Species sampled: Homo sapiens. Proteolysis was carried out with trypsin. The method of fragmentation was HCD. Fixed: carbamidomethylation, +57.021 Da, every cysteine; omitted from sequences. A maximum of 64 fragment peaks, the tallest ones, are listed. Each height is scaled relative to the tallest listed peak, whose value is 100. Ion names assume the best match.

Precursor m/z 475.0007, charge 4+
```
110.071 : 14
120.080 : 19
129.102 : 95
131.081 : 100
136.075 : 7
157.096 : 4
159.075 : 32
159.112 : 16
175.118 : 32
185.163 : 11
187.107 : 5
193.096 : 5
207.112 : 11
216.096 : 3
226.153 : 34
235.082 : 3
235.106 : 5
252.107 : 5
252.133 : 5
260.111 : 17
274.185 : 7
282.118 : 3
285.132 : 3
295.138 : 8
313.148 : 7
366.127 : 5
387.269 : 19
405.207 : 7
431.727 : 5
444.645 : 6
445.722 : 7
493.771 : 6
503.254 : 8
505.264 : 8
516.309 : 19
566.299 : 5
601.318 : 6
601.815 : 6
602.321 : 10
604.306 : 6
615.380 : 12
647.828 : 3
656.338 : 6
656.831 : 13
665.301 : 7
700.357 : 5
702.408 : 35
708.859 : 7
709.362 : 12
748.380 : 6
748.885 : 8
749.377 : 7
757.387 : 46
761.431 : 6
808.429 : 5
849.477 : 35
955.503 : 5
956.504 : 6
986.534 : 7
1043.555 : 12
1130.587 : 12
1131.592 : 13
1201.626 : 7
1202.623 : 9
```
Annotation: H immonium (110.071) | F immonium (120.080) | a2 (131.081) | b2 (159.075) | int. SV-CO (159.112) | y1 (175.118) | int. SV (187.107) | int. FS-CO (207.112) | int. SQ (216.096) | int. PK (226.153) | int. FS (235.106) | y2 (274.185) | int. SGH (282.118) | int. HF (285.132) | int. PSQ-H2O (295.138) | int. PSQ (313.148) | y3 (387.269) | y8^2 (493.771) | y14^3 (505.264) | y4 (516.309) | y11^2 (601.318) | y11^2 iso1 (601.815) | y5 (615.380) | y12-H2O^2 (656.338) | y12-NH3^2 (656.831) | y6 (702.408) | y13^2 (708.859) | y14-H2O^2 (748.380) | y14-H2O^2 iso1 (748.885) | y14^2 (757.387) | y7 (849.477) | y8 (986.534) | y9 (1043.555) | y10 (1130.587) | y10 iso1 (1131.592) | y11 (1201.626) | y11 iso1 (1202.623)
Putative peptide: SAPKPSQASGHFSVELVR
Posterior probability: 99%
Modified residues: none
Calculated mass: 1895.9854 Da
Mass error: -6.1 ppm
Share of listed intensity explained: 69%
Bond coverage: 14 of 17
Measured neutral mass: 1895.974 Da
Order taken from the database: S1-A2, P3-K4, S6-Q7